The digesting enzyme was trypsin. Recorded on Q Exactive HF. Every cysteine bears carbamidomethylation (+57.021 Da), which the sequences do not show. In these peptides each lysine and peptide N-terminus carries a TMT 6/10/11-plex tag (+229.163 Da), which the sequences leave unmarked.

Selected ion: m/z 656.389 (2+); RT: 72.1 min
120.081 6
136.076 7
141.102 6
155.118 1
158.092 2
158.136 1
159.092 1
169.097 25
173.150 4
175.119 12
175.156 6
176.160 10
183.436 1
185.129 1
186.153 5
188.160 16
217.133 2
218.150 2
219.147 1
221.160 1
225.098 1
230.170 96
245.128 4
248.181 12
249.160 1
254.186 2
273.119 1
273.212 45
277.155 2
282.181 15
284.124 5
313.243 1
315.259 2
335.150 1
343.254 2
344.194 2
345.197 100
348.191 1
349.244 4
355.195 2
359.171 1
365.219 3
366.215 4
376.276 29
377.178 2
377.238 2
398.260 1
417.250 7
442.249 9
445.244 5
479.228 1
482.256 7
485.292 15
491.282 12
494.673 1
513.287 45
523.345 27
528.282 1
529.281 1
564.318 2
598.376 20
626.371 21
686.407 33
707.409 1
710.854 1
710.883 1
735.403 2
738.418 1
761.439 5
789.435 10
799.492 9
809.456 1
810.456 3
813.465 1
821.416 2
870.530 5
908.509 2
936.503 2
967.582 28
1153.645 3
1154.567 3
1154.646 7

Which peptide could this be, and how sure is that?
DPAIYFK [firm, 99%]

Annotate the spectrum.
345.20 = b1 | 230.17 = intact tag | 513.29 = b3 | 686.41 = y3 | 376.28 = y1 | 967.58 = y6 | 523.35 = y2 | 169.10 = PA internal | 626.37 = b4 | 598.38 = a4 | 282.18 = PAI internal | 485.29 = a3 | 789.44 = b5 | 799.49 = y4 | 442.25 = b2 | 136.08 = immonium Y | 120.08 = immonium F | 141.10 = PA-CO internal | 870.53 = y5 | 445.24 = PAIY internal | 761.44 = a5 | 908.51 = a6 | 277.16 = IY internal | 936.50 = b6 | 249.16 = IY-CO internal | 348.19 = AIY internal | 185.13 = AI internal

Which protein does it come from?
Calreticulin (Calr, P14211), residues 18 to 24.